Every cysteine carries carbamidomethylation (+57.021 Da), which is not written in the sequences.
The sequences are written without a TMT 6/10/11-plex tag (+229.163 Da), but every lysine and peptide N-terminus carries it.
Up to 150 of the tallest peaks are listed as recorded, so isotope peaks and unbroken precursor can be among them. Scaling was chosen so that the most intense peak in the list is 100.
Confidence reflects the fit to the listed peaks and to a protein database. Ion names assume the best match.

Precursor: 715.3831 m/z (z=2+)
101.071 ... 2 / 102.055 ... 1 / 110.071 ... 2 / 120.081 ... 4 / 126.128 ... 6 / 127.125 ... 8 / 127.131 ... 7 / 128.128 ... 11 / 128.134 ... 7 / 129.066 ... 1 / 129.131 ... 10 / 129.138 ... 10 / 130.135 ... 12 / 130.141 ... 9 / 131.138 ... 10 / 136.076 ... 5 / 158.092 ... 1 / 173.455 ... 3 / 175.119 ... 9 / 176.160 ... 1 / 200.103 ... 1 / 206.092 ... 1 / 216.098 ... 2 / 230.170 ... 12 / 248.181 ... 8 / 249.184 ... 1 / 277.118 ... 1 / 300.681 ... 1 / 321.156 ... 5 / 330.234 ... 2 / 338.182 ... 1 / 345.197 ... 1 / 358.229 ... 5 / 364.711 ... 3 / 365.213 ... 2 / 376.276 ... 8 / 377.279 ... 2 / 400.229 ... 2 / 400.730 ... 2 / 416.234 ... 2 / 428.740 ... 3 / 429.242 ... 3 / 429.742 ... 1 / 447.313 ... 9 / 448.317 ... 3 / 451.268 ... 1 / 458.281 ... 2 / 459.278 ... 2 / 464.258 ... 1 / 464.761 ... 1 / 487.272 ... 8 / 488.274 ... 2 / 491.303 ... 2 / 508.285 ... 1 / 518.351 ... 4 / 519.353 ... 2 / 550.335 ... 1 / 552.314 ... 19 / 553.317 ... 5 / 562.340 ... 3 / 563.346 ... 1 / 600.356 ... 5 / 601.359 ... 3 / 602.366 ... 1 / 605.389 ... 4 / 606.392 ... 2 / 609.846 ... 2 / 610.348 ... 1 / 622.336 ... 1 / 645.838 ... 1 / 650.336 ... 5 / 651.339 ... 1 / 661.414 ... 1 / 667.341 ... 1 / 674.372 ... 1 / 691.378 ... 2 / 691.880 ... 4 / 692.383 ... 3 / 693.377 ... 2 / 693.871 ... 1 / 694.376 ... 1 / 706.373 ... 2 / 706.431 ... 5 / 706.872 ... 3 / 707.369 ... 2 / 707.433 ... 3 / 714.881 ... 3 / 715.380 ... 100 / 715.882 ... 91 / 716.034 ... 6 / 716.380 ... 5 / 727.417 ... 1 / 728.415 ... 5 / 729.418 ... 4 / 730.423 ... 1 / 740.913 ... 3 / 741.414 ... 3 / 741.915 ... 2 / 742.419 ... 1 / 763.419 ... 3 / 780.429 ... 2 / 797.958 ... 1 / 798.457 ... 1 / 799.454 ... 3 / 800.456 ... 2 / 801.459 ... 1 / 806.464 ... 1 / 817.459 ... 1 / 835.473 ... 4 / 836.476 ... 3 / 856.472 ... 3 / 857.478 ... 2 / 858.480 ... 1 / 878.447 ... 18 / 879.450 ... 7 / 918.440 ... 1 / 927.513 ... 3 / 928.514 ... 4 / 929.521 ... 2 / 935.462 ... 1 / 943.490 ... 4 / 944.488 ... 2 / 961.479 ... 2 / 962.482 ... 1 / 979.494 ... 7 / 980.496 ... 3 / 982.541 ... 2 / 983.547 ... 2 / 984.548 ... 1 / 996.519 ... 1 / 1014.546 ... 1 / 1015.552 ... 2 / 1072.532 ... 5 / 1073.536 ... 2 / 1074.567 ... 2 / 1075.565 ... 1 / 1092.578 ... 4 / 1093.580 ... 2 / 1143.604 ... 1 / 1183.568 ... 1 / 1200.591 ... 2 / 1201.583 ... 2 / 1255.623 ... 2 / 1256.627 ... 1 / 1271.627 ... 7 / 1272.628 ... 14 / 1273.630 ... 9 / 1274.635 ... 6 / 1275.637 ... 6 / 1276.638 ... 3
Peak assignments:
175.119 y(1) +R
338.182 y(2) +Y
451.268 y(3) +L
552.314 y(4) +T
667.341 y(5) +D
780.429 y(6) +L
943.490 y(7) +Y
1072.532 y(8) +E
358.229 b(1) +Q
487.272 b(2) +E
650.336 b(3) +Y
763.419 b(4) +L
878.447 b(5) +D
979.494 b(6) +T
1092.578 b(7) +L
158.092 y(1)-NH3
321.156 y(2)-NH3
961.479 b(6)-H2O
1074.567 b(7)-H2O
330.234 a(1)
459.278 a(2)
622.336 a(3)
706.373 prec-H2O++
706.872 prec-NH3++
715.380 prec++
101.071 immonium Q
102.055 immonium E
136.076 immonium Y
230.170 cleaved tag
126.128 reporter
127.125 reporter
127.131 reporter
128.128 reporter
128.134 reporter
129.131 reporter
129.138 reporter
130.135 reporter
130.141 reporter
131.138 reporter
488.274 b(2) iso1
553.317 y(4) iso1
651.339 b(3) iso1
707.369 prec-NH3++ iso1
715.882 prec++ iso1
716.380 prec++ iso2
879.450 b(5) iso1
944.488 y(7) iso1
962.482 b(6)-H2O iso1
980.496 b(6) iso1
1073.536 y(8) iso1
1075.565 b(7)-H2O iso1
1093.580 b(7) iso1
Assignment: QEYLDTLYR
ID confidence: 99%
Molecular formula: C62[13C]4H101N14[15N]O20
Mass error: +4.5 ppm
Share of listed intensity explained: 64%
Bonds covered: 8 of 8
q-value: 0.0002
Source protein: Eukaryotic translation initiation factor 3 subunit E (EIF3E, P60228)
Taxon: Homo sapiens

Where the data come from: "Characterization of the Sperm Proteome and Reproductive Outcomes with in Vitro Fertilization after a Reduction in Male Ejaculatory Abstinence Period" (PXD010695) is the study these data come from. The biological source of the sample is Homo sapiens. Conditions of this sample: material: sperm from semen; clinical group: normal. The peptides result from digestion with trypsin. The fragmentation method was HCD, and the measurements were made on Orbitrap Fusion.